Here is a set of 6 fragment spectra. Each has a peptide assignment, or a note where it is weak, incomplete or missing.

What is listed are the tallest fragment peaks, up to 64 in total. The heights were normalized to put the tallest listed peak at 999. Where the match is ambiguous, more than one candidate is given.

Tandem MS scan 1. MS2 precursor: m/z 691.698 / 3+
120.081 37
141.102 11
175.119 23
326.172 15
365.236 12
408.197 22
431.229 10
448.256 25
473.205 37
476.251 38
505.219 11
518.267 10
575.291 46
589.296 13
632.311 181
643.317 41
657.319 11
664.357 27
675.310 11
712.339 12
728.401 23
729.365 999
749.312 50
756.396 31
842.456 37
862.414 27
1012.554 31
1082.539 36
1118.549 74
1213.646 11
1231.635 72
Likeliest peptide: TGFGLPEVM[+15.9949]LGLLPGGGGTQR
Match confidence: fairly high, 90%
Chemical formula: C91H149N25O28S | Calculated mass: 2072.0725 Da | Intensity explained: 85% | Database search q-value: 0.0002
Annotated peaks:
imm. F 120.081
y1 175.119
int(PEV) 326.172
a5 448.256
int(PEVM[+15.9949]) 473.205
b5 476.251
y5 518.267
y6 575.291
y7 632.311
int(PEVM[+15.9949]LG) 643.317
y8-NH3 712.339
y8 729.365
y9 842.456
y11 1012.554
b11 1118.549
b12 1231.635

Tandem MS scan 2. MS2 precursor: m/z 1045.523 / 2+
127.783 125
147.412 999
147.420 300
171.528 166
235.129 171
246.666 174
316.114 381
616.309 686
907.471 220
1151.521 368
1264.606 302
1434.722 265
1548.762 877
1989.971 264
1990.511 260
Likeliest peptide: AEDLINGLIEDYKPQSER
Match confidence: fairly high, 90%
Chemical formula: C90H144N24O33 | Calculated mass: 2089.0328 Da | Intensity explained: 56% | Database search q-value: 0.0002
Annotated peaks:
b3 316.114
y5 616.309
y7 907.471
y9 1151.521
y10 1264.606
y12 1434.722
y13 1548.762

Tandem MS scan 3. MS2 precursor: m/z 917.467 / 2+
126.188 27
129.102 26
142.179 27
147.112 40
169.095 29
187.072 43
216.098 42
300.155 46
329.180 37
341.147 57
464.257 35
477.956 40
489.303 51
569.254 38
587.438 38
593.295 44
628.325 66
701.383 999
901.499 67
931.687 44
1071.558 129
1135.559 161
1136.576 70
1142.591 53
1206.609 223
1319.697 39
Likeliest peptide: GELTNLASM[+15.9949]SIPDQTLK
Match confidence: high, 99%
Chemical formula: C77H132N20O29S | Calculated mass: 1832.9190 Da | Intensity explained: 77% | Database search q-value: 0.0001
Annotated peaks:
y1-H2O 129.102
y1 147.112
b2 187.072
int(TN) 216.098
b3 300.155
int(LTN) 329.180
int(PDQ) 341.147
y4 489.303
b6 628.325
y6 701.383
y8 901.499
y10 1135.559
y11 1206.609
y12 1319.697

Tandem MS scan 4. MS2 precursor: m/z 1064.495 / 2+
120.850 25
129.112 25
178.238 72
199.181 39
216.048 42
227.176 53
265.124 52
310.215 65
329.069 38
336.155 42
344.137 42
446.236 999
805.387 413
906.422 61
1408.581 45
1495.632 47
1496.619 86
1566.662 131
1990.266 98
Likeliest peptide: LLTYAASDGDSQTPFDPSSR
Match confidence: fairly high, 90%
Chemical formula: C91H138N24O35 | Calculated mass: 2126.9756 Da | Intensity explained: 81% | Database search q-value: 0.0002
Annotated peaks:
imm. R 129.112
a2 199.181
b2 227.176
b3-H2O 310.215
int(TYA) 336.155
y4 446.236
y7 805.387
y8 906.422
y13 1408.581
y14 1495.632
y15 1566.662

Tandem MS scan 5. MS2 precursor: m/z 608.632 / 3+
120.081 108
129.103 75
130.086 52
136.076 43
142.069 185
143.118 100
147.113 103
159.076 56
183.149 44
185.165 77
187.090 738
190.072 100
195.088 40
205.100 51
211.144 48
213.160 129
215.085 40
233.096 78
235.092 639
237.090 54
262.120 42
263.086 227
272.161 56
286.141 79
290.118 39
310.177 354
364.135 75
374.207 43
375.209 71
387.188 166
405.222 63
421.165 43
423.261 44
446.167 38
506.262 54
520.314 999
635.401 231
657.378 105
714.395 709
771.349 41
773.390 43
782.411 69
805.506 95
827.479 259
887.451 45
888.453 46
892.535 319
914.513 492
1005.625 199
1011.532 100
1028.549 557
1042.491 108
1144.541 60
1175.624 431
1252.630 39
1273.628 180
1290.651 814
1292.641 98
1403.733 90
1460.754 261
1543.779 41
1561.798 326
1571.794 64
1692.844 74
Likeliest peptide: MMTGIDFNSIGHPIYK
Match confidence: high, 99%
Chemical formula: C82H126N20O23S2 | Calculated mass: 1822.8746 Da | Intensity explained: 72% | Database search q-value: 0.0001
Annotated peaks:
imm. F 120.081
y1-H2O 129.103
y1-NH3 130.086
imm. Y 136.076
y1 147.113
int(TG) 159.076
int(PI-CO) 183.149
int(GH) 195.088
int(MT-CO) 205.100
int(PI) 211.144
int(MT-H2O) 215.085
int(MT) 233.096
a2 235.092
int(FN) 262.120
b2 263.086
int(TGI) 272.161
int(GID) 286.141
int(MTG) 290.118
y2 310.177
b3 364.135
int(PIY) 374.207
int(TGID) 387.188
y3 423.261
y4 520.314
y5 657.378
y6 714.395
y7 827.479
y8 914.513
y9-NH3 1011.532
y9 1028.549
y10 1175.624
y11-NH3 1273.628
y11 1290.651
y12 1403.733
y13 1460.754
y14-H2O 1543.779
y14 1561.798
y15 1692.844

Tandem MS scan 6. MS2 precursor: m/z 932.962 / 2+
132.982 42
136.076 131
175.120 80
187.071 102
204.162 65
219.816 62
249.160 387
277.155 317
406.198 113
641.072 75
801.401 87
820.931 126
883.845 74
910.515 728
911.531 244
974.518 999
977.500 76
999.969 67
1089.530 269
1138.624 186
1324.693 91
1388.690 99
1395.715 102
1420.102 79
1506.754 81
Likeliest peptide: LYEAGELDPLTM[+15.9949]LPMR
Match confidence: low, 60%
Alternative assignments: LYEAGELDPLTMLPM[+15.9949]R (very low, 30%)
Positional isomers that this scan does not fully resolve.
Annotated peaks under the best match:
imm. Y 136.076
y1 175.120
int(GE) 187.071
a2 249.160
b2 277.155
b3 406.198
y8-CH4SO 910.515
y8 974.518
y10-CH4SO 1138.624
y12-CH4SO 1324.693
y12 1388.690

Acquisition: The study's record names Spodoptera frugiperda and Trichoplusia ni. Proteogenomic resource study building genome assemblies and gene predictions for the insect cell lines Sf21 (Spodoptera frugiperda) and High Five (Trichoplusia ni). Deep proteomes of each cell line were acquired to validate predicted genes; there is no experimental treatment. Proteolysis: trypsin. Where isotope peaks gave a fragment's charge, it was converted to its singly charged m/z.